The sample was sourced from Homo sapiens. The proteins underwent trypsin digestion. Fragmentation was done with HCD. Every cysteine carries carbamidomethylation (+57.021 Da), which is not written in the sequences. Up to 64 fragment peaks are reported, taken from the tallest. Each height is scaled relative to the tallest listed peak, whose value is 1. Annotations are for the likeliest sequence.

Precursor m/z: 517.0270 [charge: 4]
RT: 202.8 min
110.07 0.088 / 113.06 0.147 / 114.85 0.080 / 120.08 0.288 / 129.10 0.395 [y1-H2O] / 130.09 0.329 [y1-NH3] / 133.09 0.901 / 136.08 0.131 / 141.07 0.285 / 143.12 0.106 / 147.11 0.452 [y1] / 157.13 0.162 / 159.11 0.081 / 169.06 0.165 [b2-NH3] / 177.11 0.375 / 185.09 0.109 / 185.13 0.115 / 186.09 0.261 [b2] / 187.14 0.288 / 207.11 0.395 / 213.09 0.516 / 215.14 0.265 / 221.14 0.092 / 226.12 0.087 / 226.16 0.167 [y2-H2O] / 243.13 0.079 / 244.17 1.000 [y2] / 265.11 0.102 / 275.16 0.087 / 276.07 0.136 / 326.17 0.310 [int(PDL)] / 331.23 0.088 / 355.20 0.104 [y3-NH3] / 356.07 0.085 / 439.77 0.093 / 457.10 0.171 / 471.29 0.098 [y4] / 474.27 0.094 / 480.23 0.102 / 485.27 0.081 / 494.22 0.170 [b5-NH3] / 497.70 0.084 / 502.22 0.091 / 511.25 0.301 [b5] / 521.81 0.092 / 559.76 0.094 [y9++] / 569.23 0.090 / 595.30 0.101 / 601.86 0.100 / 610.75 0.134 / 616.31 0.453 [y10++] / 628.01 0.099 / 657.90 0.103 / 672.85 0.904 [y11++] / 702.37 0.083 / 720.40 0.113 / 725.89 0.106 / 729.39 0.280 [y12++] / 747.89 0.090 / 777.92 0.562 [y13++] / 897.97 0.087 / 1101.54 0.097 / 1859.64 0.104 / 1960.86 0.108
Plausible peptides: {"ANPDLPILIRECSDVQPK": 0.99}
PTMs: only the fixed ones
Monoisotopic mass: 2064.0674 Da
Precursor error: +5.6 ppm
Explained intensity: 45%
Species: Homo sapiens
Observed mass: 2064.079 Da
Residues whose order the peaks leave open: A1-N2, P3-L5, R10-D14, V15-Q16